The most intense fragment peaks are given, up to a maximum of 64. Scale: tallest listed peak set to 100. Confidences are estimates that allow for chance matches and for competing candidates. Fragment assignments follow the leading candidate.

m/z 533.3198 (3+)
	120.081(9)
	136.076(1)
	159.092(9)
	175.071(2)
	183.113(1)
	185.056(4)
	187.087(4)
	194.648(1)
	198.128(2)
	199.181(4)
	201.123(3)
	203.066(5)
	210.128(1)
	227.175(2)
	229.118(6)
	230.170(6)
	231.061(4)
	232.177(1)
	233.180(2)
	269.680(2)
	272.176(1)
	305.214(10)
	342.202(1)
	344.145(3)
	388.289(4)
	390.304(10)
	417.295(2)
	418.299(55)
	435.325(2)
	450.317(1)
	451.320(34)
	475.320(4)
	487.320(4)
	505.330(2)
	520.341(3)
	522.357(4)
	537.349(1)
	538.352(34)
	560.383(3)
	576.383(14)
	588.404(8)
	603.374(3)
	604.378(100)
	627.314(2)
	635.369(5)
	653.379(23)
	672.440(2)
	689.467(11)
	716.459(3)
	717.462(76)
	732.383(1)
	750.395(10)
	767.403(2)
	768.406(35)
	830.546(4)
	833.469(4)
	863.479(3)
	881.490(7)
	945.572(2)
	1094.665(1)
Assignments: 451.320 (y1) | 538.352 (y2) | 269.680 (y2^2) | 653.379 (y3) | 768.406 (y4) | 881.490 (y5) | 418.299 (b1) | 604.378 (b2) | 717.462 (b3) | 830.546 (b4) | 945.572 (b5) | 520.341 (y2-18) | 635.369 (y3-18) | 750.395 (y4-18) | 863.479 (y5-18) | 390.304 (a1) | 576.383 (a2) | 689.467 (a3) | 175.071 (DS-28 internal) | 185.056 (DS-18 internal) | 199.181 (LL-28 internal) | 201.123 (LD-28 internal) | 203.066 (DS internal) | 227.175 (LL internal) | 229.118 (LD internal) | 231.061 (DD internal) | 342.202 (LLD internal) | 344.145 (LDD internal) | 159.092 (Imm-W) | 305.214 (intact tag)
Possible identities:
  [TMTpro]-LWLLDDSK[TMTpro] | 99%
Formula: C62[13C]14H122N12[15N]4O20
Mass error: +0.2 ppm
Matched intensity: 85%
Backbone bonds with an ion: 7 of 7
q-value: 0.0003
Measured neutral mass: 1596.938 Da
Order not fixed by the main ion series: none

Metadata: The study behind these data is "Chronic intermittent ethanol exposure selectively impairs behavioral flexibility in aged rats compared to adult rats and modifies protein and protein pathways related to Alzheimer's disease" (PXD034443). Material from Rattus norvegicus was analysed. Sample details: material: hippocampus; time: young adult (8 weeks old at start); tmt mix: ethanol gavage and water gavage rats; fraction: 15. Cleaved with trypsin. Spectra from Q Exactive HF.